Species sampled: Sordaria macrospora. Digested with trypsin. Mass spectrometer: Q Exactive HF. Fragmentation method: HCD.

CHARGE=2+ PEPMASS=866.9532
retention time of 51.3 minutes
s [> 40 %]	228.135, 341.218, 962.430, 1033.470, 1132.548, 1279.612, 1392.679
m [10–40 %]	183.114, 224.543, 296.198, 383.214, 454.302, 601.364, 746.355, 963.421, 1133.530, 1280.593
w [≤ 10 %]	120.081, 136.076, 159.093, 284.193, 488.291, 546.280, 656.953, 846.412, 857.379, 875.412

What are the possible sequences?
GAVLLFVASEAEYHAR - 0.99

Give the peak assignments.
1033.470 y9; 228.135 b3; 1279.612 y11; 1132.548 y10; 341.218 b4; 1392.679 y12; 962.430 y8; 746.355 y6; 454.302 b5; 601.364 b6; 383.214 y3; 546.280 y4; 875.412 y7; 120.081 immonium F; 136.076 immonium Y; 857.379 y7-H2O

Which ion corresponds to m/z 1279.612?
mz=1279.612; ion=y11; description=the last 11 residues (FVASEAEYHAR), charge 1+